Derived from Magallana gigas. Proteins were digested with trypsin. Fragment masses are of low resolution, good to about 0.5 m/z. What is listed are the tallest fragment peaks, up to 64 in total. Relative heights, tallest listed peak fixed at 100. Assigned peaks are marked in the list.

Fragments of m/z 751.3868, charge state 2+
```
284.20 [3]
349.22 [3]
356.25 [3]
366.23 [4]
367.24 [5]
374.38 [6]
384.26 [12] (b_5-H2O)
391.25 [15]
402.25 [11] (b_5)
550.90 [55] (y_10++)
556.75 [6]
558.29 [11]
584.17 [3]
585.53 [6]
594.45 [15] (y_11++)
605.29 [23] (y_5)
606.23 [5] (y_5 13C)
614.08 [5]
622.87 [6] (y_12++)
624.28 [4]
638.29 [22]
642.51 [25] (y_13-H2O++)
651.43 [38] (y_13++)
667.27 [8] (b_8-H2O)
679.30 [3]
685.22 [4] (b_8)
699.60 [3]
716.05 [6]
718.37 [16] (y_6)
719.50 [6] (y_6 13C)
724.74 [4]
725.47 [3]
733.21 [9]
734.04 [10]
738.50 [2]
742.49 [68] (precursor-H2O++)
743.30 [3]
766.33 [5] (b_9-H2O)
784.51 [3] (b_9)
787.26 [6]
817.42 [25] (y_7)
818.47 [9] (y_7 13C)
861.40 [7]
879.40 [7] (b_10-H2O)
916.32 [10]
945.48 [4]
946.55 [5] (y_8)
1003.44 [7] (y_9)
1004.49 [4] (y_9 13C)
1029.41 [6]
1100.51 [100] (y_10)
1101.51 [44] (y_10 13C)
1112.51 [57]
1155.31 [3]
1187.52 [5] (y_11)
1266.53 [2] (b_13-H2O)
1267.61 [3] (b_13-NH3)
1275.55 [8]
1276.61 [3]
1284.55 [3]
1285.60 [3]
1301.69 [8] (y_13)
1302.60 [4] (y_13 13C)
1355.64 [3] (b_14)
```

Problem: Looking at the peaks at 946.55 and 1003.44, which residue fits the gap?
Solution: The difference is 56.89, which corresponds to glycine (G), residue mass 57.02.

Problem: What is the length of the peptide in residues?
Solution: Residue count: 15.

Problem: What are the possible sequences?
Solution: SIGGSPGEVIC(+57.02)QVAK
Certainty: confident

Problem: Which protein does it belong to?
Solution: UspA domain-containing protein (A0A8W8MWU0), residues 274 to 288; it is shared, with other genes numbering 8.

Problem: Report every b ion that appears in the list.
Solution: b5, b8, b9 and b14.

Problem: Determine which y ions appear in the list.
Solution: y5, y6, y7, y8, y9, y10, y11, y12 and y13.

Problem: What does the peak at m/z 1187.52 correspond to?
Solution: Identity of m/z 1187.52: y_11 - the last 11 residues (SPGEVICQVAK), charge 1+.